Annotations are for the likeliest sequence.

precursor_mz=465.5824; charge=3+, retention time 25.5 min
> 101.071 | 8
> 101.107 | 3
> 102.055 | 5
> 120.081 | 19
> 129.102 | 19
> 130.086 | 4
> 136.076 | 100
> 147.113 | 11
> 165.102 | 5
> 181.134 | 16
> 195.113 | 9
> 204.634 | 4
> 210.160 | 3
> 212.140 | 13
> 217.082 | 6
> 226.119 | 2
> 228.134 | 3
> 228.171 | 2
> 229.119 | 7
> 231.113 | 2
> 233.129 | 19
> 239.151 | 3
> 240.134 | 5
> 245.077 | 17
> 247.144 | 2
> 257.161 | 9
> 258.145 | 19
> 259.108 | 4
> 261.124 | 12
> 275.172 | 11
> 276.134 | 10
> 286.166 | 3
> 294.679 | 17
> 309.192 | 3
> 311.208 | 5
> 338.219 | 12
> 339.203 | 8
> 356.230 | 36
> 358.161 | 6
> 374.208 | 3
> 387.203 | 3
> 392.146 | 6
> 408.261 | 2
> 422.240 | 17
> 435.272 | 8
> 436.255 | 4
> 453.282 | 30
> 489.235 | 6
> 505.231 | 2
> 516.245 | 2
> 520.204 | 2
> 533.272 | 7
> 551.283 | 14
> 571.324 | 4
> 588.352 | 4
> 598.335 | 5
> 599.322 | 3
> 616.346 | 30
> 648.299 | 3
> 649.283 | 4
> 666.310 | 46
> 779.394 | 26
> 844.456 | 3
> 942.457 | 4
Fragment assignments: 147.11: y1, 275.17: y2, 422.24: y3, 551.28: y4, 666.31: y5, 779.39: y6, 942.46: y7, 228.17: b2, 356.23: b3, 453.28: b4, 616.35: b5, 844.46: b7, 129.10: y1-18, 130.09: y1-17, 257.16: y2-18, 258.15: y2-17, 533.27: y4-18, 648.30: y5-18, 649.28: y5-17, 210.16: b2-18, 338.22: b3-18, 339.20: b3-17, 435.27: b4-18, 436.26: b4-17, 598.34: b5-18, 599.32: b5-17, 101.11: a1, 588.35: a5, 217.08: internal DE-28, 226.12: internal QP, 228.13: internal VQ, 229.12: internal LD, 233.13: internal PY-28, 245.08: internal DE, 261.12: internal PY, 276.13: internal FQ, 358.16: internal LDE, 374.21: internal PYL, 392.15: internal DEF, 489.24: internal PYLD, 505.23: internal LDEF, 520.20: internal DEFQ, 101.07: immonium Q, 102.06: immonium E, 120.08: immonium F, 136.08: immonium Y
Leading candidate: KVQPYLDEFQK [very high, 99%]
Elemental formula: C65H99N15O19
Mass error: +0.9 ppm
Share of listed intensity explained: 85%
Cleavages seen: 9 of 10
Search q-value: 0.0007
Peptide ends: one end was not made by the enzyme
Order not fixed by the main ion series: K1-V2

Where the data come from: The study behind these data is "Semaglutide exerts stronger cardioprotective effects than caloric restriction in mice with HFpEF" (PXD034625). The sample was obtained from Mus musculus. Experimental condition: material: blood plasma. Cleaved with trypsin. These are HCD spectra.